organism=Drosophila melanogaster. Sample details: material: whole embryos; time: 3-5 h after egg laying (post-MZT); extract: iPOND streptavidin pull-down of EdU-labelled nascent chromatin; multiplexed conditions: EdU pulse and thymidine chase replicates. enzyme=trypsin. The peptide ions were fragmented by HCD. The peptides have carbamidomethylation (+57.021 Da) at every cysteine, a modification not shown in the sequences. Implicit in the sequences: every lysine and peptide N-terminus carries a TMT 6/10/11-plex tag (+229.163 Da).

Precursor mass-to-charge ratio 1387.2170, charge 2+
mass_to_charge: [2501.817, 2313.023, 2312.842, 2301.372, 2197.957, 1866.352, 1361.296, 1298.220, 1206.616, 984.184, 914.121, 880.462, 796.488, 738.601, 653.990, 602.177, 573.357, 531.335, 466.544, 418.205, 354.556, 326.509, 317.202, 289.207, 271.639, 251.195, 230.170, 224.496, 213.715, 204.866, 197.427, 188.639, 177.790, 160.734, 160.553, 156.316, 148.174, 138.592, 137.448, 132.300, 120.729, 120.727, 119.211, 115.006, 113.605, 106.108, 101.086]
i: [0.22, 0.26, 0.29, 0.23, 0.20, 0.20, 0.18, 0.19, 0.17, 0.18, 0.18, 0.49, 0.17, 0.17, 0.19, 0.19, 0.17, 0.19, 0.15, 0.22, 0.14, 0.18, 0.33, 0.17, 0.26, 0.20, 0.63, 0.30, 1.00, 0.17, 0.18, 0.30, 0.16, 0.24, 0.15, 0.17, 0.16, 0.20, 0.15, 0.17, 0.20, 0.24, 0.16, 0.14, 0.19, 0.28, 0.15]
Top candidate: SITYADFINLELVLFSNADNER (confidence 60%)
Neutral mass: 2772.419 Da
Peak assignments:
  230.170 whole tag
  289.207 a1+
  317.202 b1+
  418.205 y3+
  531.335 b3+
  880.462 b6+